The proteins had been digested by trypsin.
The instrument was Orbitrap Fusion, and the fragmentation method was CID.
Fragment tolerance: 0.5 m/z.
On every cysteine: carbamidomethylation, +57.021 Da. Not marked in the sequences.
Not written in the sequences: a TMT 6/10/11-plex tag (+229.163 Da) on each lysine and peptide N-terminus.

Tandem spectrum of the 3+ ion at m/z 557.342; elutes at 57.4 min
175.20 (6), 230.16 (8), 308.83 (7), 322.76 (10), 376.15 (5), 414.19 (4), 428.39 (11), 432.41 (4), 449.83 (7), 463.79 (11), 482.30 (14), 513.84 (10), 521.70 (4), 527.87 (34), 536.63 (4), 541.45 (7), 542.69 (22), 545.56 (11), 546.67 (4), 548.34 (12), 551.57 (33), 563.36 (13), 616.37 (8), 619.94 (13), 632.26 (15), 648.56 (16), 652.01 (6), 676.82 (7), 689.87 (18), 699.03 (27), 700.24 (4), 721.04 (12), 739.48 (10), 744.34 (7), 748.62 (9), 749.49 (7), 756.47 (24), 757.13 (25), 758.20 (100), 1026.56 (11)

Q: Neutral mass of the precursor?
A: 1669.004 Da. Working: subtract the proton mass 1.00728 from the m/z, then multiply by 3.

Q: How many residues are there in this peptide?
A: The peptide is 12 residues long.

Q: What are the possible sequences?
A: GKPNAQALGTVR, 99%

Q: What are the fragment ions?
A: 175.20 [y1], 308.83 [y6(2+)], 322.76 [b2(2+)], 414.19 [y4-H2O], 428.39 [b4(2+)], 432.41 [y4], 463.79 [b5(2+)], 513.84 [y10(2+)], 527.87 [b6(2+)], 545.56 [y5], 546.67 [y5 iso1], 551.57 [p-H2O(3+)], 563.36 [b7(2+)], 616.37 [y6], 619.94 [b8(2+)], 648.56 [b9(2+)], 689.87 [b10-H2O(2+)], 699.03 [b10(2+)], 739.48 [b11-H2O(2+)], 744.34 [y7], 748.62 [b11(2+)], 1026.56 [y10]

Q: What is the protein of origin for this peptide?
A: Carbamate kinase (PAPYR_6208, A0ABQ8UFR7), residues 250 to 261.

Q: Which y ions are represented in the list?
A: y1, y4, y5, y6, y7 and y10.

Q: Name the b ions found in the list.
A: b2, b4, b5, b6, b7, b8, b9, b10 and b11.